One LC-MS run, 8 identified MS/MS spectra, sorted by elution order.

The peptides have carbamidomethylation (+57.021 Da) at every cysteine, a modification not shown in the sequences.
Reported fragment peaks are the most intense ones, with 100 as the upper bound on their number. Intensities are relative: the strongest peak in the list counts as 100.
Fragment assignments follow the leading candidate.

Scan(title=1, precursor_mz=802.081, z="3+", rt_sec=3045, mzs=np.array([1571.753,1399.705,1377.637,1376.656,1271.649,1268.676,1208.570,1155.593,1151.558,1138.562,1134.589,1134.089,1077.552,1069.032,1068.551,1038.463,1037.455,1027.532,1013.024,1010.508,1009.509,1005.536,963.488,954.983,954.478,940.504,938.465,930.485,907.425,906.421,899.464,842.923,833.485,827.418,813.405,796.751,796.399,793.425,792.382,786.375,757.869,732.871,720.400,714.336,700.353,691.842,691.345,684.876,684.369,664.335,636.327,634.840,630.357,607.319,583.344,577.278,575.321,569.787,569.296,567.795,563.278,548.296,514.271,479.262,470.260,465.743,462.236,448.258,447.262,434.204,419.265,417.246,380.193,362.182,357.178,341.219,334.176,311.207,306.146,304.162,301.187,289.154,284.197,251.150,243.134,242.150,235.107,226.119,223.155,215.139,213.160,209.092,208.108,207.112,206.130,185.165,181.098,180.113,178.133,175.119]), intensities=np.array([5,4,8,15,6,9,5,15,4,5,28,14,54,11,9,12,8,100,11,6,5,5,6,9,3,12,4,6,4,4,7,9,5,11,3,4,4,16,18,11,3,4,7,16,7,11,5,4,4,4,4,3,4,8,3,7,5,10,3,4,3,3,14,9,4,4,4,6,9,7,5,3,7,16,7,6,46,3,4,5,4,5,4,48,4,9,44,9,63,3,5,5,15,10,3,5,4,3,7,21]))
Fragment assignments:
- 175.119: y1 +R
- 304.162: y2 +E
- 417.246: y3 +L
- 577.278: y4 +C
- 714.336: y5 +H
- 827.418: y6 +I
- 940.504: y7 +L
- 1077.552: y8 +H
- 1134.589: y9 +G
- 567.795: y9 2+
- 1271.649: y10 +H
- 636.327: y10 2+
- 1399.705: y11 +Q
- 700.353: y11 2+
- 757.869: y12 2+ +D
- 1571.753: y13 +G
- 786.375: y13 2+
- 842.923: y14 2+ +L
- 899.464: y15 2+ +I
- 963.488: y16 2+ +Q
- 1013.024: y17 2+ +V
- 1134.089: y19 2+ +IE
- 251.150: b2 +HI
- 380.193: b3 +E
- 479.262: b4 +V
- 607.319: b5 +Q
- 720.400: b6 +I
- 833.485: b7 +L
- 1005.536: b9 +GD
- 664.335: b12 2+ +QHG
- 732.871: b13 2+ +H
- 462.236: y7-NH3 2+
- 691.345: y11-H2O 2+
- 691.842: y11-NH3 2+
- 954.478: y16-H2O 2+
- 954.983: y16-NH3 2+
- 1068.551: y18-H2O 2+
- 1069.032: y18-NH3 2+
- 362.182: b3-H2O
- 223.155: a2
- 796.399: p-NH3 3+
- 215.139: int(IE-CO)
- 242.150: int(QI)
- 243.134: int(IE)
- 284.197: int(ILG)
- 341.219: int(VQI)
- 357.178: int(EVQ)
- 470.260: int(IEVQ)
Candidate: HIEVQILGDQHGHLIHCLER
Probability: 0.99
Modifications: only the fixed ones | Order not fixed by the main ion series: none

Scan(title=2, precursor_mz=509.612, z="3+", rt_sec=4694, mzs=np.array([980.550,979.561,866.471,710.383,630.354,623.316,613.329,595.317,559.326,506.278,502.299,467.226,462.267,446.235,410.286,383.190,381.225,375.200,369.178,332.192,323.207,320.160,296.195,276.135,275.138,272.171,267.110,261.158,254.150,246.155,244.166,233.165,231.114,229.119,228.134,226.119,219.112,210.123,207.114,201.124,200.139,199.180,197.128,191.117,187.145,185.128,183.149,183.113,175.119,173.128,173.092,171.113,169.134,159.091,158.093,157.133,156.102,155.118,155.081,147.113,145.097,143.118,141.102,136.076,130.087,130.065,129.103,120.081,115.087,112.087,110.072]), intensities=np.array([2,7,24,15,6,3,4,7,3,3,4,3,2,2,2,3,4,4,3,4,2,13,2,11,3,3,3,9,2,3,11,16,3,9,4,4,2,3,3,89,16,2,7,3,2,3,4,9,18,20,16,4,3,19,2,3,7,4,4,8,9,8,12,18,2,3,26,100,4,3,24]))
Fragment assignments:
- 147.113: y1 +K
- 244.166: y2 +P
- 381.225: y3 +H
- 191.117: y3 2+
- 710.383: y6 +SIE
- 866.471: y8 +GV
- 979.561: y9 +I
- 229.119: b2 +DI
- 129.103: y1-H2O
- 130.087: y1-NH3
- 383.190: b4-H2O
- 201.124: a2
- 143.118: int(IG-CO)
- 145.097: int(TA-CO)
- 155.081: int(TA-H2O)
- 171.113: int(IG)
- 173.092: int(TA)
- 219.112: int(AF)
- 233.165: int(FI-CO)
- 261.158: int(FI)
- 267.110: int(EH)
- 320.160: int(TAF)
- 467.226: int(SIEH)
- 110.072: imm(H)
- 120.081: imm(F)
Candidate: DITAFIGVSIEHPK
Probability: 0.99
Modifications: none | Order not fixed by the main ion series: D1-I2, T3-F5, G7-V8, S9-E11

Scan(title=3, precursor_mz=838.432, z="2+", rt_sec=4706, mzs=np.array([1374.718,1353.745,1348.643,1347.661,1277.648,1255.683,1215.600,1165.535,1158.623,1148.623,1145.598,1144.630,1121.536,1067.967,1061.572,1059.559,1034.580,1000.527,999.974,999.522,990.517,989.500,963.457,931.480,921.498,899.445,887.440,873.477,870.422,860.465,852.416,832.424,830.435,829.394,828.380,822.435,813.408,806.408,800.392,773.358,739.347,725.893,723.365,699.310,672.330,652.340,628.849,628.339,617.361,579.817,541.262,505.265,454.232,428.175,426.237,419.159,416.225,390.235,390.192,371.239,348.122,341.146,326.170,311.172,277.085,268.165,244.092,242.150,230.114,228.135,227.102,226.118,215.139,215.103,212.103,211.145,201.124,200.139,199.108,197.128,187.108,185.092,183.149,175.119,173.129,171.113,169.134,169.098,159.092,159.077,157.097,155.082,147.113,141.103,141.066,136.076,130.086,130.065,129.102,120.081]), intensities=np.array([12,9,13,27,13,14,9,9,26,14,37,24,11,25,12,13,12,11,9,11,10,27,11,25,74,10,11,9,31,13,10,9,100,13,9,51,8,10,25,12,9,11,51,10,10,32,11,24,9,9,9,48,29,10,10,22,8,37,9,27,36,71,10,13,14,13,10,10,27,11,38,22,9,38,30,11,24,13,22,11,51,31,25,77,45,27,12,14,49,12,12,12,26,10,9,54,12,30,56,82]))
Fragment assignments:
- 147.113: y1 +K
- 390.235: y4 +GSV
- 505.265: y5 +D
- 652.340: y6 +F
- 723.365: y7 +A
- 822.435: y8 +V
- 921.498: y9 +V
- 1034.580: y10 +I
- 1148.623: y11 +N
- 1277.648: y12 +E
- 1374.718: y13 +P
- 215.103: b2 +DV
- 129.102: y1-H2O
- 130.086: y1-NH3
- 187.108: a2
- 341.146: int(PEN)
- 428.175: int(SPEN)
- 454.232: int(PENI)
- 120.081: imm(F)
Candidate: DVSPENIVVAFDGSVK
Probability: 0.99
Modifications: none | Order not fixed by the main ion series: D1-V2, G13-V15

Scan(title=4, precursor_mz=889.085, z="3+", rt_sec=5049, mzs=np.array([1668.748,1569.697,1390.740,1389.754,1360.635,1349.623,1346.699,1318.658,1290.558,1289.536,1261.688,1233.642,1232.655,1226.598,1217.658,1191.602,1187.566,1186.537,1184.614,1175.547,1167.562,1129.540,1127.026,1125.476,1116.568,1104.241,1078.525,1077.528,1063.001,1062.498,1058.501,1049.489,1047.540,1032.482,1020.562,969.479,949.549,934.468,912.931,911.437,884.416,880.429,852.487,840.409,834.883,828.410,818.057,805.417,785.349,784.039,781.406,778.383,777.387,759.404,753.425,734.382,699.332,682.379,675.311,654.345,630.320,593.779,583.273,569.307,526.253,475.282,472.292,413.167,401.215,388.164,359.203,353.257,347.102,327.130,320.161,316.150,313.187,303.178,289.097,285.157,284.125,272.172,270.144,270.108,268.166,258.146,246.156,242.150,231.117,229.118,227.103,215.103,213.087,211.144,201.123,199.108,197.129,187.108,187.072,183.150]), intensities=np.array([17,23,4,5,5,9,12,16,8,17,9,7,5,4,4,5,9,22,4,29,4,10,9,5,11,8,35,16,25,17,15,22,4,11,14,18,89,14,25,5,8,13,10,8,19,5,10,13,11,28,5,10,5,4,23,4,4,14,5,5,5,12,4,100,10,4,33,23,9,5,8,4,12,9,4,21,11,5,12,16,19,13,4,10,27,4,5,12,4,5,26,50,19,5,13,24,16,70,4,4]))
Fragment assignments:
- 272.172: y2 +PR
- 359.203: y3 +S
- 472.292: y4 +L
- 734.382: y6 +FD
- 805.417: y7 +A
- 934.468: y8 +E
- 1049.489: y9 +D
- 1186.537: y10 +H
- 593.779: y10 2+
- 1349.623: y11 +Y
- 675.311: y11 2+
- 1569.697: y13 +GY
- 785.349: y13 2+
- 1668.748: y14 +V
- 834.883: y14 2+
- 884.416: y15 2+ +V
- 912.931: y16 2+ +G
- 969.479: y17 2+ +L
- 1062.498: y19 2+ +GE
- 1127.026: y20 2+ +E
- 1175.547: y21 2+ +P
- 784.039: y21 3+
- 215.103: b2 +DV
- 316.150: b3 +T
- 569.307: y5-H2O
- 285.157: y5-H2O 2+
- 1032.482: y9-NH3
- 1078.525: b11-H2O
- 187.108: a2
- 187.072: int(EG)
- 199.108: int(TP)
- 201.123: int(VT)
- 227.103: int(PE)
- 229.118: int(DL)
- 284.125: int(PEG)
- 313.187: int(GVVG)
- 320.161: int(VGY)
- 413.167: int(PEGE)
- 526.253: int(PEGEL)
- 583.273: int(PEGELG)
- 1063.001: y19 2+ 13C
Candidate: DVTPEGELGVVGYYHDEAFDLSPR
Probability: 0.99
Modifications: none | Order not fixed by the main ion series: D1-V2, G6-E7, G12-Y13, F19-D20, P23-R24

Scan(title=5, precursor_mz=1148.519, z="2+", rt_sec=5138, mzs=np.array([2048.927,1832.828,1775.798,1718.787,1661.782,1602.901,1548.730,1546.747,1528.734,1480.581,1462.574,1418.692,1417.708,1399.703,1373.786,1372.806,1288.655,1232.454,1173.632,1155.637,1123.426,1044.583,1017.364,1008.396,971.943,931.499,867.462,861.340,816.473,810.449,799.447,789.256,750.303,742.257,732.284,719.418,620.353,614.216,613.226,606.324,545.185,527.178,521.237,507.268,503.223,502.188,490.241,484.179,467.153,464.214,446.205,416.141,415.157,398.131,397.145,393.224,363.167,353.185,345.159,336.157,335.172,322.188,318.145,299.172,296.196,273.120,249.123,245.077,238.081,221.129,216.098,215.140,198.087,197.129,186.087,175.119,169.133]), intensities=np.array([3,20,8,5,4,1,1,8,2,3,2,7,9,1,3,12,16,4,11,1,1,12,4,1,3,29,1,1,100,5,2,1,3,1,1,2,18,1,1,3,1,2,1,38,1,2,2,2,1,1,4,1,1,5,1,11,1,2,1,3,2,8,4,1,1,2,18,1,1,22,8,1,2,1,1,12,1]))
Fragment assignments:
- 175.119: y1 +R
- 322.188: y2 +F
- 393.224: y3 +A
- 507.268: y4 +N
- 620.353: y5 +I
- 719.418: y6 +V
- 816.473: y7 +P
- 931.499: y8 +D
- 1044.583: y9 +L
- 1173.632: y10 +E
- 1288.655: y11 +D
- 1417.708: y12 +E
- 1546.747: y13 +E
- 1661.782: y14 +D
- 1718.787: y15 +G
- 1775.798: y16 +G
- 1832.828: y17 +G
- 249.123: b2 +TF
- 336.157: b3 +S
- 464.214: b4 +Q
- 521.237: b5 +G
- 750.303: b8 +GGD
- 1008.396: b10 +EE
- 1123.426: b11 +D
- 1480.581: b14 +ELD
- 490.241: y4-NH3
- 799.447: y7-NH3
- 1399.703: y12-H2O
- 1528.734: y13-H2O
- 971.943: y18-H2O 2+
- 318.145: b3-H2O
- 446.205: b4-H2O
- 503.223: b5-H2O
- 861.340: b9-H2O
- 1462.574: b14-H2O
- 221.129: a2
- 169.133: int(PV-CO)
- 186.087: int(QG)
- 197.129: int(PV)
- 198.087: int(SQ-H2O)
- 216.098: int(SQ)
- 245.077: int(DE)
- 273.120: int(SQG)
- 299.172: int(INA)
- 345.159: int(FSQ-H2O)
- 363.167: int(FSQ)
Candidate: TFSQGGGDEEDELDPVINAFR
Probability: 0.99
Modifications: none | Order not fixed by the main ion series: T1-F2

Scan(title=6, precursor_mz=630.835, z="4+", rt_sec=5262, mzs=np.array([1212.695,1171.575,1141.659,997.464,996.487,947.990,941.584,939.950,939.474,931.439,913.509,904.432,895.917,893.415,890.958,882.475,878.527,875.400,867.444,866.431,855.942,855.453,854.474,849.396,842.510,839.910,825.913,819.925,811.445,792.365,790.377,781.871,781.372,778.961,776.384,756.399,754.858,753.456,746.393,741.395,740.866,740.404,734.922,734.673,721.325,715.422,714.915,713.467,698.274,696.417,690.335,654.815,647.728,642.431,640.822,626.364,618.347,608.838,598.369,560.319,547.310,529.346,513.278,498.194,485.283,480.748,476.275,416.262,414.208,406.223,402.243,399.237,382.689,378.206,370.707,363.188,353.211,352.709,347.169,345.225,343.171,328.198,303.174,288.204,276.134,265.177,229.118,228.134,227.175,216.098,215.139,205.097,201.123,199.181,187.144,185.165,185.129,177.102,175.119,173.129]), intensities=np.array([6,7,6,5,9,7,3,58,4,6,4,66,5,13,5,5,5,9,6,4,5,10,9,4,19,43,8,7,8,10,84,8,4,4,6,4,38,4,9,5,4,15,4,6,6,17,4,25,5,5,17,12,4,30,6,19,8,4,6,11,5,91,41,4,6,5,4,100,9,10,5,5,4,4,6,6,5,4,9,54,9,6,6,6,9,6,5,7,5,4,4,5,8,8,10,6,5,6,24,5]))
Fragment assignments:
- 175.119: y1 +R
- 288.204: y2 +L
- 345.225: y3 +G
- 416.262: y4 +A
- 529.346: y5 +L
- 265.177: y5 2+
- 642.431: y6 +L
- 713.467: y7 +A
- 842.510: y8 +E
- 941.584: y9 +V
- 1141.659: y11 +EA
- 1212.695: y12 +A
- 819.925: y16 2+
- 855.453: y17 2+ +A
- 890.958: y18 2+ +A
- 947.990: y19 2+ +N
- 343.171: b3 +RAD
- 414.208: b4 +A
- 513.278: b5 +V
- 626.364: b6 +I
- 740.404: b7 +N
- 370.707: b7 2+
- 811.445: b8 +A
- 406.223: b8 2+
- 882.475: b9 +A
- 1171.575: b12 +SSD
- 654.815: b13 2+ +H
- 690.335: b14 2+ +A
- 754.858: b15 2+ +E
- 790.377: b16 2+ +A
- 839.910: b17 2+ +V
- 904.432: b18 2+ +E
- 939.950: b19 2+ +A
- 996.487: b20 2+ +L
- 328.198: y3-NH3
- 399.237: y4-NH3
- 939.474: y19-NH3 2+
- 781.372: b16-H2O 2+
- 781.871: b16-NH3 2+
- 895.917: b18-NH3 2+
- 931.439: b19-NH3 2+
- 485.283: a5
- 598.369: a6
- 185.129: int(AL)
- 199.181: int(LL-CO)
- 201.123: int(VE-CO)
- 227.175: int(LL)
- 228.134: int(IN)
- 229.118: int(VE)
Candidate: RADAVINAASSDHAEAVEALLAGLR
Probability: 0.99
Modifications: none | Order not fixed by the main ion series: R1-D3, S10-D12

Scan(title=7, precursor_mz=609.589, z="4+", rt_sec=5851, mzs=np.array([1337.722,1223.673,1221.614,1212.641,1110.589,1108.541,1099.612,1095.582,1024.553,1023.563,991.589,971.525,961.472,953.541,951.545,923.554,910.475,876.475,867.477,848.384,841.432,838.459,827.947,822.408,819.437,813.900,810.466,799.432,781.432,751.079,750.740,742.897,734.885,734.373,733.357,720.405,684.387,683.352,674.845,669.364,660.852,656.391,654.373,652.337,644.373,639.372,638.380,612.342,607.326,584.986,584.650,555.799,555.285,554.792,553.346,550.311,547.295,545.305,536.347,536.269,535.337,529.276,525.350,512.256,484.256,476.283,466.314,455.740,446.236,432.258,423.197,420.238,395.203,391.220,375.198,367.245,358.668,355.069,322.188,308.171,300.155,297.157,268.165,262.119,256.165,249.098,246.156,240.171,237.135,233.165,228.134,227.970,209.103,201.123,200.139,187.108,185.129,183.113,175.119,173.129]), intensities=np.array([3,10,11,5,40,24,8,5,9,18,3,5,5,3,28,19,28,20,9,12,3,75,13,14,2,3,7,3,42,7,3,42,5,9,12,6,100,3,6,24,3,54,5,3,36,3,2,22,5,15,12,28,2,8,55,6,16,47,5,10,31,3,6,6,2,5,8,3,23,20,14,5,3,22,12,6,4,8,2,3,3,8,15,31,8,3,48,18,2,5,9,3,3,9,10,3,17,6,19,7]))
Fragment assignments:
- 175.119: y1 +R
- 246.156: y2 +A
- 375.198: y3 +E
- 446.236: y4 +A
- 545.305: y5 +V
- 644.373: y6 +V
- 910.475: y8 +EH
- 455.740: y8 2+
- 1023.563: y9 +L
- 1110.589: y10 +S
- 555.799: y10 2+
- 1223.673: y11 +L
- 612.342: y11 2+
- 1337.722: y12 +N
- 669.364: y12 2+
- 742.897: y13 2+ +F
- 799.432: y14 2+ +I
- 876.475: y16 2+ +PG
- 584.650: y16 3+
- 367.245: b3 +RPI
- 466.314: b4 +V
- 553.346: b5 +S
- 684.387: b6 +M
- 781.432: b7 +P
- 391.220: b7 2+
- 838.459: b8 +G
- 951.545: b9 +I
- 827.947: b15 2+
- 1095.582: b20 2+
- 660.852: y12-NH3 2+
- 867.477: y16-H2O 2+
- 237.135: b2-NH3
- 535.337: b5-H2O
- 654.373: b12-H2O 2+
- 819.437: b15-NH3 2+
- 525.350: a5
- 656.391: a6
- 810.466: a8
- 923.554: a9
- 173.129: int(LS-CO)
- 183.113: int(LS-H2O)
- 187.108: int(VS)
- 200.139: int(NL-CO)
- 201.123: int(LS)
- 228.134: int(NL)
- 262.119: int(FN)
- 268.165: int(PGI)
- 529.276: int(PGIFN)
- 584.986: y16 3+ 13C
Candidate: RPIVSMPGIFNLSLEHVVAEAR
Probability: 0.99
Modifications: none | Order not fixed by the main ion series: R1-I3
Probable second peptide in the scan: AIDVAHIFIDWDGTVR/3 at m/z 609.99, with b2 185.129, b3 300.155, y4 432.258, b7 720.405, y7 848.384, y8 961.472, y9 1108.541

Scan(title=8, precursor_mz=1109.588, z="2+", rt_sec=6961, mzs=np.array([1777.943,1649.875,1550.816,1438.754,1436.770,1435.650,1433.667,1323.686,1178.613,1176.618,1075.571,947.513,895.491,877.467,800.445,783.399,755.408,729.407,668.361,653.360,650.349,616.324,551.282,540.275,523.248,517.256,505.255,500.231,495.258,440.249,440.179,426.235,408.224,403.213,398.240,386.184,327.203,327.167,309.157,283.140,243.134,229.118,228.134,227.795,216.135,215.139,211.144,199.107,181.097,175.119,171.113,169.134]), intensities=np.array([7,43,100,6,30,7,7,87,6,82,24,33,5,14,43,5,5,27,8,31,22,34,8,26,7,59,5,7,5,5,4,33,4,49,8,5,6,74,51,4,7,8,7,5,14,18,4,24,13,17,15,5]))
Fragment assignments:
- 175.119: y1 +R
- 403.213: y3 +PM
- 517.256: y4 +N
- 616.324: y5 +V
- 729.407: y6 +I
- 800.445: y7 +A
- 947.513: y8 +F
- 1075.571: y9 +Q
- 1176.618: y10 +T
- 1323.686: y11 +F
- 1436.770: y12 +L
- 1550.816: y13 +N
- 1649.875: y14 +V
- 1777.943: y15 +Q
- 243.134: b2 +EL
- 668.361: b6
- 895.491: b8 +NL
- 386.184: y3-NH3
- 500.231: y4-NH3
- 551.282: b5-H2O
- 650.349: b6-H2O
- 215.139: a2
- 171.113: int(PT-CO)
- 181.097: int(PT-H2O)
- 199.107: int(PT)
- 211.144: int(LP)
- 228.134: int(QV)
- 309.157: int(PTQ-H2O)
- 327.167: int(PTQ)
- 327.203: int(VNL)
- 398.240: int(AIVN)
- 426.235: int(PTQV)
- 440.249: int(LPTQ)
- 540.275: int(PTQVN)
- 653.360: int(PTQVNL)
Candidate: ELPTQVNLFTQFAIVNPMR
Probability: 0.99
Modifications: none | Order not fixed by the main ion series: E1-L2, P3-T4, P17-M18

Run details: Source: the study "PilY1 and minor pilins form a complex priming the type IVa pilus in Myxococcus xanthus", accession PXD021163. Biological source: Myxococcus xanthus DK 1622. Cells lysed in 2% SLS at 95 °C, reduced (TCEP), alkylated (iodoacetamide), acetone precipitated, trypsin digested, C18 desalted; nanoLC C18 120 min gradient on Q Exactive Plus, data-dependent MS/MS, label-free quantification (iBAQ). Recorded for this sample: strain: DK1622 derivative. Enzyme used for proteolysis: trypsin.